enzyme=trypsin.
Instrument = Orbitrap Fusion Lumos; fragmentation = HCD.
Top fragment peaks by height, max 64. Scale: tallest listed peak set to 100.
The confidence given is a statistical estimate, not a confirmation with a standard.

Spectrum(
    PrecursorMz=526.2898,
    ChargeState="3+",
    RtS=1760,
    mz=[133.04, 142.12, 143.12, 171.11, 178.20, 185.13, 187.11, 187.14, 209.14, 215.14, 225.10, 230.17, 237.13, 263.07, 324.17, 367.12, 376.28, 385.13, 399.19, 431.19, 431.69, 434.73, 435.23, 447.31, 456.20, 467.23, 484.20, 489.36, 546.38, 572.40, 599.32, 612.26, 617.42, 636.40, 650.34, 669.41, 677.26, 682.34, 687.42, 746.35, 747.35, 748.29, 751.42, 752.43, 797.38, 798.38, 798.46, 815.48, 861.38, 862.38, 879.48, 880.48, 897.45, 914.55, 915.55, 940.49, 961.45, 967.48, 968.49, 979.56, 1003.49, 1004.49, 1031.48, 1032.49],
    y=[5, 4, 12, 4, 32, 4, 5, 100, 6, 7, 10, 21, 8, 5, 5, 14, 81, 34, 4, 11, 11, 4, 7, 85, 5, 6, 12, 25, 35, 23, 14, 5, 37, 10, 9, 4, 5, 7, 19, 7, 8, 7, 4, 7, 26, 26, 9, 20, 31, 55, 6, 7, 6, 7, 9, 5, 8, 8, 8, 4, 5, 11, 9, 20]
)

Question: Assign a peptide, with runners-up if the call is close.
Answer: LAREEM[Oxidation]DVAVAK[TMT6plex]
Confidence in the match: 99%
Other possibilities: none in contention

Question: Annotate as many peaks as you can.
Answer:
- 185.13: b2
- 230.17: tag ion
- 376.28: y1
- 431.19: b7++
- 431.69: b7++ 13C
- 447.31: y2
- 546.38: y3
- 599.32: b5
- 617.42: y4
- 746.35: b6
- 797.38: b7-CH4SO
- 798.38: b7-CH4SO 13C
- 861.38: b7
- 914.55: y7-CH4SO
- 967.48: b9-CH4SO
- 968.49: b9-CH4SO 13C
- 1003.49: a9
- 1031.48: b9

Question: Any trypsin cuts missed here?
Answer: Yes: after R3 (1 in all).

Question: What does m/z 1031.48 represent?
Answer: That peak, m/z 1031.48, is b9: the first 9 residues (LAREEMDVA), charge 1+.

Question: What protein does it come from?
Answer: Bifunctional coenzyme A synthase (Coasy, Q9DBL7), residues 450 to 461.

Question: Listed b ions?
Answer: b2, b5, b6, b7 and b9.